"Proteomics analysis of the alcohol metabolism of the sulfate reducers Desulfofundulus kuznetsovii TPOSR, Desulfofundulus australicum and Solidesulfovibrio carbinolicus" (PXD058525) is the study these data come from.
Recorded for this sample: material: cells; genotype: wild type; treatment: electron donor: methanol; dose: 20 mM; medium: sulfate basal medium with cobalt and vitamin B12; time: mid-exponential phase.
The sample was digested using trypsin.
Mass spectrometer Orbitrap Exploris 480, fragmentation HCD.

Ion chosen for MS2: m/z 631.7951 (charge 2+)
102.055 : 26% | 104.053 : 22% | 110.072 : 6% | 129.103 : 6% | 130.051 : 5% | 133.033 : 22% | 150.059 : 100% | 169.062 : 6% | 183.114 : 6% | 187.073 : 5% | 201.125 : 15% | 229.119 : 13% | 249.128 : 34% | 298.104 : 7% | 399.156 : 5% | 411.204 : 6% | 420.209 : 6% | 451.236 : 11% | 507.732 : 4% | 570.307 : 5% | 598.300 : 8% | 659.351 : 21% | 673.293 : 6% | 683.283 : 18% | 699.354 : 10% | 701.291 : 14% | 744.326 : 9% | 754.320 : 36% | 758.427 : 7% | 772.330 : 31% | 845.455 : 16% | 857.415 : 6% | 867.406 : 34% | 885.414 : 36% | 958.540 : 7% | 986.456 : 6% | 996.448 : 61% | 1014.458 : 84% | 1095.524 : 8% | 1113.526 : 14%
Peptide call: EGETFHAIEVM [0.99]
PTMs: none; Formula: C55H83N13O19S; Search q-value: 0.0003; Measured neutral mass: 1261.576 Da; Peptide ends: one end was not made by the enzyme; Order not fixed by the main ion series: E1-G2, E3-F5
Assignments: 102.055 a1, 104.053 imm. M, 110.072 imm. H, 150.059 y1, 169.062 b2-H2O, 187.073 b2, 201.125 internal EV-CO, 229.119 internal EV, 249.128 y2, 298.104 b3-H2O, 399.156 b4-H2O, 507.732 b9²⁺, 673.293 a6, 683.283 b6-H2O, 699.354 y6, 701.291 b6, 754.320 b7-H2O, 772.330 b7, 857.415 a8, 867.406 b8-H2O, 885.414 b8, 986.456 a9, 996.448 b9-H2O, 1014.458 b9, 1095.524 b10-H2O, 1113.526 b10